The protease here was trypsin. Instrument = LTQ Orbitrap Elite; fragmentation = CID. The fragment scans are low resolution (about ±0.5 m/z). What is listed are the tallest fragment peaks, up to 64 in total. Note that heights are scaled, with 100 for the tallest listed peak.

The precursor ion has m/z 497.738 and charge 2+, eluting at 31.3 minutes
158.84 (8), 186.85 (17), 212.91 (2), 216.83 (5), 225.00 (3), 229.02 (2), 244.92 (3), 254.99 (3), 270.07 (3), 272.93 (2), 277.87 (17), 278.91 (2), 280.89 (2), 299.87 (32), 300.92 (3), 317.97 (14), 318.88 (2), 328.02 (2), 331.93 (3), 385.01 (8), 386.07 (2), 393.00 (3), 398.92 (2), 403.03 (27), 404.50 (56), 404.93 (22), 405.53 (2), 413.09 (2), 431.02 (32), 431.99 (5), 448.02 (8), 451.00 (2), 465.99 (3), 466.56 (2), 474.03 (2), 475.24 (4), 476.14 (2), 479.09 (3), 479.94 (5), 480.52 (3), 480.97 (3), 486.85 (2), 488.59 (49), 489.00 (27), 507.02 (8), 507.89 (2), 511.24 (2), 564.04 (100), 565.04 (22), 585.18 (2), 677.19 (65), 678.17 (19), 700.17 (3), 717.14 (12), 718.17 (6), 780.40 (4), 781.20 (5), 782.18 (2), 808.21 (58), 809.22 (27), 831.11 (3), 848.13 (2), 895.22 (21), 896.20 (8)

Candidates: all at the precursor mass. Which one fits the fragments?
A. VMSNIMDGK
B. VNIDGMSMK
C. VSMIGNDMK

C, namely VSMIGNDMK. b and y ions matched in the spectrum: 7 for A, 6 for B and 15 for C.

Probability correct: 0.99
Peaks accounted for: {"277.87": "y2", "393.00": "y3", "507.02": "y4", "564.04": "y5", "677.19": "y6", "808.21": "y7", "404.50": "y7++", "895.22": "y8", "448.02": "y8++", "186.85": "b2", "317.97": "b3", "431.02": "b4", "717.14": "b7", "848.13": "b8", "299.87": "b3-H2O", "413.09": "b4-H2O", "585.18": "b6-NH3", "700.17": "b7-NH3", "831.11": "b8-NH3", "403.03": "a4", "488.59": "prec-H2O++", "431.99": "b4 iso1", "507.89": "y4 iso1", "565.04": "y5 iso1", "678.17": "y6 iso1", "718.17": "b7 iso1", "809.22": "y7 iso1", "896.20": "y8 iso1"}